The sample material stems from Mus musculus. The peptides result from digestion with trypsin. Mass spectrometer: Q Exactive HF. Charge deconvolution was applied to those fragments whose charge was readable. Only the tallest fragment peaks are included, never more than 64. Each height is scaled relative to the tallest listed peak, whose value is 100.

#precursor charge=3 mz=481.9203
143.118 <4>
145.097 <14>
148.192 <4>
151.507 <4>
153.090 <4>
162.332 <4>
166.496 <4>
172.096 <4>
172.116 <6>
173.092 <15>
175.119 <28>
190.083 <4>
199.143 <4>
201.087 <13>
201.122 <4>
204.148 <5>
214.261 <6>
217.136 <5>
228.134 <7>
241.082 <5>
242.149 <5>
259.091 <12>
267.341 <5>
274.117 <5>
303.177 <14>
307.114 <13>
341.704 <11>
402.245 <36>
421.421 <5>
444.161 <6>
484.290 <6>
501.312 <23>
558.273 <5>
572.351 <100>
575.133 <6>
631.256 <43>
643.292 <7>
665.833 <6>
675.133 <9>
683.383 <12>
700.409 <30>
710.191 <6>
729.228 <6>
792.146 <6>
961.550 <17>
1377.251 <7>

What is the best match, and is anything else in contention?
{"TAAEEELQAVVQR": "confident, 99%"}

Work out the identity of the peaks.
175.119 y1, 303.177 y2, 402.245 y3, 501.312 y4, 572.351 y5, 700.409 y6, 173.092 b2, 631.256 b6, 484.290 y4-NH3, 683.383 y6-NH3, 145.097 a2, 199.143 internal VV, 201.087 internal AE, 228.134 internal VQ, 241.082 internal EE-H2O, 242.149 internal LQ, 259.091 internal EE

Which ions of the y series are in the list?
y1, y2, y3, y4, y5 and y6.

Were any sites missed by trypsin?
Missed sites: 0.

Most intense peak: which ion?
m/z 572.351 corresponds to y5, i.e. the last 5 residues (AVVQR), charge 1+.

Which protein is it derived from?
Golgb1 protein (Golgb1, B2RWW2), residues 1078 to 1090.